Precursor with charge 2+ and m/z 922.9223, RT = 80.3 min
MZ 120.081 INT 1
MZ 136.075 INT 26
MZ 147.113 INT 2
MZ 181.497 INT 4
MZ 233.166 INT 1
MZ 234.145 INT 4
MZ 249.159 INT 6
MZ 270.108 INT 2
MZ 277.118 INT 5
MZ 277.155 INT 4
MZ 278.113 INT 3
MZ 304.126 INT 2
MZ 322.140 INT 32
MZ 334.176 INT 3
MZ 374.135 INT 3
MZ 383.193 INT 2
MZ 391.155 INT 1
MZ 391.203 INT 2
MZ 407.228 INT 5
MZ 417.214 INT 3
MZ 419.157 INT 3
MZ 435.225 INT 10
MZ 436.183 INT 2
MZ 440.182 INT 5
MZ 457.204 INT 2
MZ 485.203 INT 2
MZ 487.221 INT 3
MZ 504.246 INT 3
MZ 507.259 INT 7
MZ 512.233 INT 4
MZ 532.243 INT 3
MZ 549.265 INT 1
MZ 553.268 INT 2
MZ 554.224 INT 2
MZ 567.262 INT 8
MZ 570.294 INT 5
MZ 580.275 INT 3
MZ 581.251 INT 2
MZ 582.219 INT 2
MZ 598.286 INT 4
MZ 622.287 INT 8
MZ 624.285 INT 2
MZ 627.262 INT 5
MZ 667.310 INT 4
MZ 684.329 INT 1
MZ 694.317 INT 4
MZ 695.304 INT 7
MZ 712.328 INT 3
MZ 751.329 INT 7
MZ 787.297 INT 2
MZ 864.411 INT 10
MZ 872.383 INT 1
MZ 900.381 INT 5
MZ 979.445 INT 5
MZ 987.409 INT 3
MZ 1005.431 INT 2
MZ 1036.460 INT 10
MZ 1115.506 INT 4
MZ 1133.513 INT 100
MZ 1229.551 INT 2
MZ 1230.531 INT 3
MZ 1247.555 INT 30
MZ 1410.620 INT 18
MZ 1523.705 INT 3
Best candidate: TGYLYNPGDLEDC(cam)LSK, 99%
Modified residues: carbamidomethylation on C13
Molecular formula: C80H121N19O29S
Calculated mass: 1843.8298 Da
Intensity explained: 84%
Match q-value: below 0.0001
Protein: Sulfoquinovosyl transferase sqd2 (KIW84_034248, A0A9D4XY39)
Protein positions: 423-438
Protein's organism: Pisum sativum
Observed mass: 1843.830 Da
Labelled peaks: immonium Y (136.075), y1 (147.113), y2 (234.145), internal YL-28 (249.159), internal PGD (270.108), internal YL (277.155), internal YN (278.113), b3-18 (304.126), b3 (322.140), internal GYL (334.176), internal PGDL (383.193), a4 (407.228), b4-18 (417.214), b4 (435.225), y4 (507.259), internal PGDLE (512.233), y10^2 (567.262), a5 (570.294), b5-18 (580.275), b5 (598.286), y5 (622.287), y11^2 (624.285), internal PGDLED (627.262), b6-18 (694.317), b6-17 (695.304), b6 (712.328), y6 (751.329), y7 (864.411), y8 (979.445), y9 (1036.460), y10-18 (1115.506), y10 (1133.513), y11-18 (1229.551), y11-17 (1230.531), y11 (1247.555), y12 (1410.620), y13 (1523.705)

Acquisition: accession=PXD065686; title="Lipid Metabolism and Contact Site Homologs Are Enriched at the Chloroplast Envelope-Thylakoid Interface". The sample derives from Lathyrus oleraceus. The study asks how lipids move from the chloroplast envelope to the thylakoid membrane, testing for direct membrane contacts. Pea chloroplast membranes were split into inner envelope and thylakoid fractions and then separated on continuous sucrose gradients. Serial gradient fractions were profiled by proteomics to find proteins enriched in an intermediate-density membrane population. Experimental condition: material: chloroplast membrane fraction; extract: sucrose gradient membrane fraction, in-gel tryptic digest. Enzyme used for proteolysis: trypsin. The mass spectrometer was Orbitrap Eclipse.